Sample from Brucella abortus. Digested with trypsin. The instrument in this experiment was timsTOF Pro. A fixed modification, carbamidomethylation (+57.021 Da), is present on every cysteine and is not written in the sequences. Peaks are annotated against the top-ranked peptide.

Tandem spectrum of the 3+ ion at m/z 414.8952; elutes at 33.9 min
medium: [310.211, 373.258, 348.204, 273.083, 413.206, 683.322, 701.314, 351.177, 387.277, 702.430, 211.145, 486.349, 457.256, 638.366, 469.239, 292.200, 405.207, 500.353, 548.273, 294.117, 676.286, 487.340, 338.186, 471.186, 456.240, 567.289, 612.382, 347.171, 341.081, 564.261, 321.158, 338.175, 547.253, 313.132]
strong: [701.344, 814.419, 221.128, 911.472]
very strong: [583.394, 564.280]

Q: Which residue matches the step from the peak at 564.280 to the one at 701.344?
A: Observed difference: 137.064. Matching residue: histidine (H). Residue mass: 137.059.

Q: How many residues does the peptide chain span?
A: 10 amino acid residues.

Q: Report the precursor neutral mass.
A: With 1.00728 as the proton mass, (m/z − 1.00728) × 3 = 1241.664 Da.

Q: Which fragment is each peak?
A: 338.186: y(2) +YR; 564.280: y(4) +PE; 701.344: y(5) +H; 351.177: y(5)(2+); 814.419: y(6) +L; 911.472: y(7) +P; 456.240: y(7)(2+); 321.158: y(2)-NH3; 547.253: y(4)-NH3; 683.322: y(5)-H2O; 348.204: internal PLH

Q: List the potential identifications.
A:
1) IAFPLHPEYR | very high, 99%

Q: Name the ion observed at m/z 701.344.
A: Peak at m/z 701.344, assigned y(5): the last 5 residues (HPEYR), charge 1+.